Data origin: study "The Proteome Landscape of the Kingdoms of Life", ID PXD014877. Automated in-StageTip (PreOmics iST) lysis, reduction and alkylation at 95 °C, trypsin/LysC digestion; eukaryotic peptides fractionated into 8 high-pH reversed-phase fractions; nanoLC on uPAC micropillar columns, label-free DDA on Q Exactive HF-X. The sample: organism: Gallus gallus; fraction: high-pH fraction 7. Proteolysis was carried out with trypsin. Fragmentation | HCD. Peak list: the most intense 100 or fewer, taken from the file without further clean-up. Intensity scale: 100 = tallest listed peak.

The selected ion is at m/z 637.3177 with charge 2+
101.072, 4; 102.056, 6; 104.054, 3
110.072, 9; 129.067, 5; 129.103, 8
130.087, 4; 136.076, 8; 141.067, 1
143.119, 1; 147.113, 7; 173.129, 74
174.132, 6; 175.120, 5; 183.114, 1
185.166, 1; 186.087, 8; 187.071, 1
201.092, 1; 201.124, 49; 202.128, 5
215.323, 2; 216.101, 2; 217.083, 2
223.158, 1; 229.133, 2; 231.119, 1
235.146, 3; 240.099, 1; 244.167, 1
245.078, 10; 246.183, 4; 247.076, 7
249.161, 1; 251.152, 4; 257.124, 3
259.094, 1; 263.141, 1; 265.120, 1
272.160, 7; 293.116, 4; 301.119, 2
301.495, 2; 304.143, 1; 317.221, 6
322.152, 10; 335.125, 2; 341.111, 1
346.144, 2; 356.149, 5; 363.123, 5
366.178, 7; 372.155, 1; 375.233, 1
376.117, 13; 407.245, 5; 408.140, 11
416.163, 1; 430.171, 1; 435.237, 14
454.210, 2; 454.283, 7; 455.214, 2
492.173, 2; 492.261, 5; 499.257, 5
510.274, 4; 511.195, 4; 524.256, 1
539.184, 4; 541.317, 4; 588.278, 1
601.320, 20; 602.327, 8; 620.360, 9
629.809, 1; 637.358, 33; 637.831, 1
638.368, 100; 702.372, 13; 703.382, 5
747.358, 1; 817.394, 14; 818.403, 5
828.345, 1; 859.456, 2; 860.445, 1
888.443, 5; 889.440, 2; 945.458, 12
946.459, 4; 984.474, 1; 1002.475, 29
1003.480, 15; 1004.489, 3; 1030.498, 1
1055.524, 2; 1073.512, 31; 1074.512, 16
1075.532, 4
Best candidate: SLAGGADTPEEVK
Conf.: 99%
PTMs: none
Monoisotopic mass: 1272.6198 Da
Precursor error: +0.9 ppm
Intensity explained: 51%
Bonds covered: 9 of 12
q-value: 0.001
Protein: Golgin subfamily B member 1-like (LOC415641, A0A8V1A498)
Position in protein: 4569-4581
Species: Gallus gallus
Peak annotations:
101.072  int AG-CO
102.056  Imm-E
129.067  int AG
129.103  y1-H2O
130.087  y1-NH3
147.113  y1
173.129  a2
174.132  a2 13C
183.114  b2-H2O
186.087  int AGG
187.071  int AD
201.124  b2
202.128  b2 13C
217.083  int DT
244.167  a3
246.183  y2
257.124  int AGGA
259.094  int EE
272.160  b3
455.214  int PEEV
601.320  y5
602.327  y5 13C
702.372  y6
817.394  y7
818.403  y7 13C
888.443  y8
889.440  y8 13C
945.458  y9
946.459  y9 13C
984.474  y10-H2O
1002.475  y10
1003.480  y10 13C
1004.489  y10 13C2
1073.512  y11
1074.512  y11 13C